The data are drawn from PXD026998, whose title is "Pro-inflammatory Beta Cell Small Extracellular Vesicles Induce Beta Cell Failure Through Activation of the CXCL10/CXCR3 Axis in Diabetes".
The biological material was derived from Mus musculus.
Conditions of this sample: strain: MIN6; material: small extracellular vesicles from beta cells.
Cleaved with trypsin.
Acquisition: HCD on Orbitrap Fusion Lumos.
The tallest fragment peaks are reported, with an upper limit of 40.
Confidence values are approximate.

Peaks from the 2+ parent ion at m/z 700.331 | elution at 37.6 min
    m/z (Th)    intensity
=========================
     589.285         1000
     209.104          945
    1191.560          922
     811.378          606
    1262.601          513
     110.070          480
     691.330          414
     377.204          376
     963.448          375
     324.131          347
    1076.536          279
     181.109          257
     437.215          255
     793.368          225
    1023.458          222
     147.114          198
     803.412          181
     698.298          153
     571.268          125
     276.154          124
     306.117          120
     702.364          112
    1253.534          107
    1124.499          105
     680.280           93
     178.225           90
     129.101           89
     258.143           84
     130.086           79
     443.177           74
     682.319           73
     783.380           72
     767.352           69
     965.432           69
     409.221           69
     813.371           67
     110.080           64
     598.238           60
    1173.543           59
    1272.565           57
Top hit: HADIC[+57.0215]TLPDTEK (near certain, 99%)
Matched intensity: 94%; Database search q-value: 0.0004; Source protein: Albumin (ALB, P02769); Taxon: Bos taurus; Order not shown by the fragments: P8-D9
Ion assignments:
589.285 → y5
209.104 → b2
1191.560 → y10
811.378 → b7
1262.601 → y11
110.070 → immonium H
691.330 → p-H2O 2+
377.204 → y3
963.448 → y8
324.131 → b3
1076.536 → y9
181.109 → a2
437.215 → b4
793.368 → b7-H2O
1023.458 → b9
147.114 → y1
803.412 → y7
698.298 → b6
571.268 → y5-H2O
276.154 → y2
306.117 → b3-H2O
702.364 → y6
1253.534 → b11
1124.499 → b10
680.280 → b6-H2O
129.101 → y1-H2O
258.143 → y2-H2O
130.086 → y1-NH3
443.177 → PDTE internal
783.380 → a7
409.221 → a4
1173.543 → y10-H2O